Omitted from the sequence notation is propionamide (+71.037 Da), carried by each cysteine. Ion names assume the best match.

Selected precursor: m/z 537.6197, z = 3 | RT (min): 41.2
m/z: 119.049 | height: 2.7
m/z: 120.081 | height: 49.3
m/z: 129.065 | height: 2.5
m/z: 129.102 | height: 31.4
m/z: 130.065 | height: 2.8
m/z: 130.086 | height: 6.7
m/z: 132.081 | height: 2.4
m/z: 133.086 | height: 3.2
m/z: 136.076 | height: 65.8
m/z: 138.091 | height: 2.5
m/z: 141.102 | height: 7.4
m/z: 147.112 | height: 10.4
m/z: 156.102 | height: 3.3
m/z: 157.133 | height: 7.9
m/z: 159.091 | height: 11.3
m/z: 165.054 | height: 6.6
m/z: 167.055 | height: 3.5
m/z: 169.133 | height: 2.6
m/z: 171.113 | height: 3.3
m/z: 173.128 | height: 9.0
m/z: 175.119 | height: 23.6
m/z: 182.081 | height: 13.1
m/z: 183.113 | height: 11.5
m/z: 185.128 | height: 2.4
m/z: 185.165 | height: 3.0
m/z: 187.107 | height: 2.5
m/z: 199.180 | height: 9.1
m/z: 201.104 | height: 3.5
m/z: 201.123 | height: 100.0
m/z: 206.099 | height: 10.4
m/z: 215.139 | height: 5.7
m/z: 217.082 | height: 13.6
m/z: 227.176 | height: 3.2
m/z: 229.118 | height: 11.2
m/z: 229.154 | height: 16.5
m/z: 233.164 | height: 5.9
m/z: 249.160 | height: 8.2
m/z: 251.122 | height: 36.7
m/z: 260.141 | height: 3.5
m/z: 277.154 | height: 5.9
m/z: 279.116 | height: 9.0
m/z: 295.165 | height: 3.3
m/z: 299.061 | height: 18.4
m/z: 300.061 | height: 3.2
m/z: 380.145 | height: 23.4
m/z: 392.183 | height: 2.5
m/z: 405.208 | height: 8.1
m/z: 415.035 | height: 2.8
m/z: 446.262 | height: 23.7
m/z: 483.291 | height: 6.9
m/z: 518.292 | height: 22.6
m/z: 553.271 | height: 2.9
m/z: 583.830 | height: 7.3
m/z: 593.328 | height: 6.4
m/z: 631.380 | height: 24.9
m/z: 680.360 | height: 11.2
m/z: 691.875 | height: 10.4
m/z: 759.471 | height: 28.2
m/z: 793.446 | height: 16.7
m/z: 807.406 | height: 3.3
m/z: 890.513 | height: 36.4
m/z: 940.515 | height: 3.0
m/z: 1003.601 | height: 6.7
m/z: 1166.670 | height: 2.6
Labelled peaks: 175.119 -> y1, 405.208 -> y3, 518.292 -> y4, 631.380 -> y5, 759.471 -> y6, 890.513 -> y7, 1003.601 -> y8, 1166.670 -> y9, 583.830 -> y9++, 691.875 -> y11++, 229.118 -> b2, 201.123 -> a2, 199.180 -> internal-IL-CO, 215.139 -> internal-LT, 217.082 -> internal-TD, 227.176 -> internal-IL, 249.160 -> internal-YL-CO, 260.141 -> internal-MK, 277.154 -> internal-YL, 380.145 -> internal-TDY, 392.183 -> internal-DYL, 136.076 -> imm Y
First choice: DLTDYLMKILTER, probability 99%
PTMs: none | Chemical formula: C71H119N17O23S | Calculated monoisotopic mass: 1609.8385 Da | Matched intensity: 52% | Cleavages seen: 9 of 12 | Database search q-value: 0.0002
Looks chimeric with: MFLSFPTTK [z=2] - 147.112 -> y1, 279.116 -> b2, 446.262 -> y4, 593.328 -> y5, 680.360 -> y6, 793.446 -> y7, 940.515 -> y8

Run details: Sample origin: Homo sapiens. Sample details: material: cerebral thrombus; clinical group: acute ischemic stroke with large vessel occlusion; treatment: mechanical thrombectomy; extract: gel portion 130-40 kDa, in-gel tryptic digest. The digesting enzyme was trypsin. Note that the data were acquired on Q Exactive with HCD fragmentation.